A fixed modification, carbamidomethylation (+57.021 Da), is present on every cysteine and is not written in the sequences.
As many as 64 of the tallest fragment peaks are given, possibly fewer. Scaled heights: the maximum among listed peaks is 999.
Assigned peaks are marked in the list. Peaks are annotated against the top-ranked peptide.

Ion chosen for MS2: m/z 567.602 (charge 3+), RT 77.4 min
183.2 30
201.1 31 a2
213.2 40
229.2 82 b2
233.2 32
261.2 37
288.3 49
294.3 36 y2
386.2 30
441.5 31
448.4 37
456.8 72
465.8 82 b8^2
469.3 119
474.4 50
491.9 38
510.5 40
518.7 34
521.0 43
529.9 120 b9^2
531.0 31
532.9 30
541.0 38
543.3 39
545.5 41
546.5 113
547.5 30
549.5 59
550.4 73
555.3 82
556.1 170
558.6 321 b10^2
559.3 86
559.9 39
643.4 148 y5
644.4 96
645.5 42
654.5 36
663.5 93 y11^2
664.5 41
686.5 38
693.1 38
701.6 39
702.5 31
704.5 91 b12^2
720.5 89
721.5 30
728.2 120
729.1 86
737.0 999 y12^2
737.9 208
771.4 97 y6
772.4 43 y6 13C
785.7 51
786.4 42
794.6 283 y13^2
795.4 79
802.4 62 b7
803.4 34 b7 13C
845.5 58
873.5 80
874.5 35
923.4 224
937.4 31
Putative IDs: {"LDFSHTTQQGYEFK": "99%"}
PTMs: none | Formula: C77H109N19O25 | Theoretical neutral mass: 1699.7842 Da | Bonds covered: 8 of 13 | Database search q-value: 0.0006 | Precursor neutral mass: 1699.784 Da | Stretches of unproven order: S4-T7, Y11-E12, F13-K14

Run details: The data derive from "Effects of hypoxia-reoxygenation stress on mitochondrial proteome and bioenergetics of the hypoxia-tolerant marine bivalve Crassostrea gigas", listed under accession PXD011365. In terms of species, the sample is from Magallana gigas. Conditions of this sample: material: gill mitochondria; extract: phosphoprotein-enriched mitochondrial proteins. The digesting enzyme was trypsin. The spectra were recorded with CID fragmentation. Fragment tolerance: 0.5 m/z.